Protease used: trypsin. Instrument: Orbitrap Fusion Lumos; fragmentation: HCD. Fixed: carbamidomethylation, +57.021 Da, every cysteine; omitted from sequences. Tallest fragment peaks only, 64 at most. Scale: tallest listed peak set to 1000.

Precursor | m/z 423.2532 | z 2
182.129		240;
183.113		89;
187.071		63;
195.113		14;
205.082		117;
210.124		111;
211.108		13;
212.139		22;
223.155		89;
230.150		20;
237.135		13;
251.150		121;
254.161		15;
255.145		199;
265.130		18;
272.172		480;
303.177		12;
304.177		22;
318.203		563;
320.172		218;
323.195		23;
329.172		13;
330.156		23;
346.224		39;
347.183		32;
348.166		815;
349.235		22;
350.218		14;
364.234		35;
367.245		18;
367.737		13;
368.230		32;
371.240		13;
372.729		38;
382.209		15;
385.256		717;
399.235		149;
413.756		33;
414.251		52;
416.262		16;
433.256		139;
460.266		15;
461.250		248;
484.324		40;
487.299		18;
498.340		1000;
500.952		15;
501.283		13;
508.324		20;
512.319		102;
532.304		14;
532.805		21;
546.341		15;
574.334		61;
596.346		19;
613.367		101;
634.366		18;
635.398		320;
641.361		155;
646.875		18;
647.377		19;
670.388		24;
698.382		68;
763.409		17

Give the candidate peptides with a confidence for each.
- (pyro)-QVHLLPR [99%]

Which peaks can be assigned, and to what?
y4 (498.340); b3 (348.166); y3 (385.256); y5++ (318.203); y2 (272.172); y5 (635.398); b4 (461.250); a3 (320.172); y2-NH3 (255.145); a4 (433.256); int(HL) (251.150); a2 (183.113); int(HL-CO) (223.155); b5 (574.334); precursor-H2O++ (414.251); int(HLL) (364.234); y3-NH3 (368.230); b3-H2O (330.156); y3-H2O (367.245); a5 (546.341); y2-H2O (254.161); int(VHL) (350.218); b2 (211.108); y6++ (367.737); int(VH) (237.135)
Further peaks fit a co-eluting peptide: RIEIEGE, 2+, precursor 423.22. Ions: y2 (205.082); b3 (399.235); b4 (512.319); b5 (641.361); b6 (698.382)